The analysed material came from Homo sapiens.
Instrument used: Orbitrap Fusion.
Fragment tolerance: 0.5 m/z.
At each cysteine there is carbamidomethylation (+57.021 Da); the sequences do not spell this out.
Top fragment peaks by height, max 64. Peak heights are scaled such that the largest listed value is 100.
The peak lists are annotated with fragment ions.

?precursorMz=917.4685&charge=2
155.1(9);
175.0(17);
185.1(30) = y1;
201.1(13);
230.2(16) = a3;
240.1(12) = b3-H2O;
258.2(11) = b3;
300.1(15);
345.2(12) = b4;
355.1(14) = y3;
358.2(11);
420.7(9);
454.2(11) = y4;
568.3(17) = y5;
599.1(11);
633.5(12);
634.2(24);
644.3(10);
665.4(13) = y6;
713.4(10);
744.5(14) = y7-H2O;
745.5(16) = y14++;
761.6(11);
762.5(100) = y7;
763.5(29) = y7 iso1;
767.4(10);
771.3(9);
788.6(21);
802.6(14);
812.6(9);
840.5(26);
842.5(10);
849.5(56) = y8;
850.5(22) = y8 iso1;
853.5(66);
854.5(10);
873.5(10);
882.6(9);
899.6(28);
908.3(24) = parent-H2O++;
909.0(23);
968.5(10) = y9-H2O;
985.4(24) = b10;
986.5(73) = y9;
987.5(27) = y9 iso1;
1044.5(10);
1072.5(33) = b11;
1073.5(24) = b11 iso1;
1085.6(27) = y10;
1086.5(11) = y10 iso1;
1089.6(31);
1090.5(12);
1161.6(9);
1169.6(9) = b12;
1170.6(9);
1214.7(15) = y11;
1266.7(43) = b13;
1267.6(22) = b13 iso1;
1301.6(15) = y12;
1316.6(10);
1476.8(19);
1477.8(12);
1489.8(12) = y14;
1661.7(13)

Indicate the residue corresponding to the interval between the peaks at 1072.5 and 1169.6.
That is a gap of 97.1, so it matches proline (P) (residue mass 97.1).

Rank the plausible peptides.
GSISSTSEVHSPPNVGLR[Label:13C(6)15N(4)]
Chance of being right: 0.99

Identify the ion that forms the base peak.
m/z 762.5, ion y7, the last 7 residues (PPNVGLR), charge 1+.

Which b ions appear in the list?
b3, b4, b10, b11, b12 and b13.

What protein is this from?
PH-interacting protein (PHIP, Q8WWQ0), residues 673 to 690.

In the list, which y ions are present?
y1, y3, y4, y5, y6, y7, y8, y9, y10, y11, y12 and y14.